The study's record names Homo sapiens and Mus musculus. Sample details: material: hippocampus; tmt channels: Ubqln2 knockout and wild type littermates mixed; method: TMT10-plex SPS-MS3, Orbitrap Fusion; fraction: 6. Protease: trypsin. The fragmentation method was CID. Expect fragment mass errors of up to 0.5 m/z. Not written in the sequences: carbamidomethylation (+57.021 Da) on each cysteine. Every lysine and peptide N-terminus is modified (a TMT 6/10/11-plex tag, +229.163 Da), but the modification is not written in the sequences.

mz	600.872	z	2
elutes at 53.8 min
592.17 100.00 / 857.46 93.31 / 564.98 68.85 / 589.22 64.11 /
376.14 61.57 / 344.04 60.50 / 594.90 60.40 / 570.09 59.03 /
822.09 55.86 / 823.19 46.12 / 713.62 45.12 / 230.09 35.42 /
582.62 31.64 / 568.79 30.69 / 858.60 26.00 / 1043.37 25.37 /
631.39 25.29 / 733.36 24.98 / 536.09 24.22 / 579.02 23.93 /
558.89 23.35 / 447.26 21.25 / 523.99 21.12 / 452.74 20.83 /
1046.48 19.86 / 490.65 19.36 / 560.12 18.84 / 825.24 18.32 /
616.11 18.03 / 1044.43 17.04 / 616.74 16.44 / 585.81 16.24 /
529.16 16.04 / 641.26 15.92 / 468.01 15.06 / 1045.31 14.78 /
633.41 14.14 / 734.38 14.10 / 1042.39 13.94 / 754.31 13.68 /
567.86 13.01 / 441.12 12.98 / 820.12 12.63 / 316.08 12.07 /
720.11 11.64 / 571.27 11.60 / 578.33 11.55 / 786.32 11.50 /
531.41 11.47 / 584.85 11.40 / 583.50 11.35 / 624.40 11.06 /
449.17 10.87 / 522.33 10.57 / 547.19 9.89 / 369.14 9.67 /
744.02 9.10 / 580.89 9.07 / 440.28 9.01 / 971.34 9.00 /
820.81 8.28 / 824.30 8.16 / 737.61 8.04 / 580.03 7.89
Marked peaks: 376.14 y1 +K; 447.26 y2 +A; 631.39 y4 +AL; 857.46 y6 +PE; 344.04 b1 +N; 441.12 b2 +P; 570.09 b3 +E; 641.26 b4 +A; 754.31 b5 +L; 316.08 a1 or y4(2+); 592.17 precursor-H2O(2+); 571.27 b3 isotope; 858.60 y6 isotope
Shortlist: {"NPEALAK": 0.95}
Explained intensity: 33%